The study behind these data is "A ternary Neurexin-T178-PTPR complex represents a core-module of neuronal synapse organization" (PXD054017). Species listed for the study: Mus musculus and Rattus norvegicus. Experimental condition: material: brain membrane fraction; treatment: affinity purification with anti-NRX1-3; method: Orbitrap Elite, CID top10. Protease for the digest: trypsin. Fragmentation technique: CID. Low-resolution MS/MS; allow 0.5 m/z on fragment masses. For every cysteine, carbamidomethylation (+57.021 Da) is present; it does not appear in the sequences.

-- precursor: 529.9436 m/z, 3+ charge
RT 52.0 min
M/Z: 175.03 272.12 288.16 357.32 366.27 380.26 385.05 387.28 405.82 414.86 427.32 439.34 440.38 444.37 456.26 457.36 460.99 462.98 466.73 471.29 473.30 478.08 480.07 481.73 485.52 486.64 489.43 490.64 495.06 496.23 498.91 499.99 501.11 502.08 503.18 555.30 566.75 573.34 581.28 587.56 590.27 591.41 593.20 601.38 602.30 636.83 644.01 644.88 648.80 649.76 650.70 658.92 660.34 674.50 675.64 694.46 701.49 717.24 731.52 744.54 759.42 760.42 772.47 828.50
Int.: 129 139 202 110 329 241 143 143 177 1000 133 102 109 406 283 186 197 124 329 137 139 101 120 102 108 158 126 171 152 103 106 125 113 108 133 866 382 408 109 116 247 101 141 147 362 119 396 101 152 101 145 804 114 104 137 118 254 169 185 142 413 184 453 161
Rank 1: DGVLAVTCAQEGVIR - very strong
Mods: only the fixed ones | Molecular formula: C66H114N20O23S | Calculated monoisotopic mass: 1586.8086 Da | Error: +0.2 ppm | Intensity explained: 40% | Observed mass: 1586.809 Da
What each peak is:
- 175.03: y1
- 288.16: y2
- 387.28: y3
- 573.34: y5
- 701.49: y6
- 772.47: y7
- 466.73: y8++
- 566.75: y10++
- 602.30: y11++
- 658.92: y12++
- 272.12: b3
- 456.26: b5
- 555.30: b6
- 601.38: b12++
- 427.32: y4-NH3
- 444.37: y4 or b9++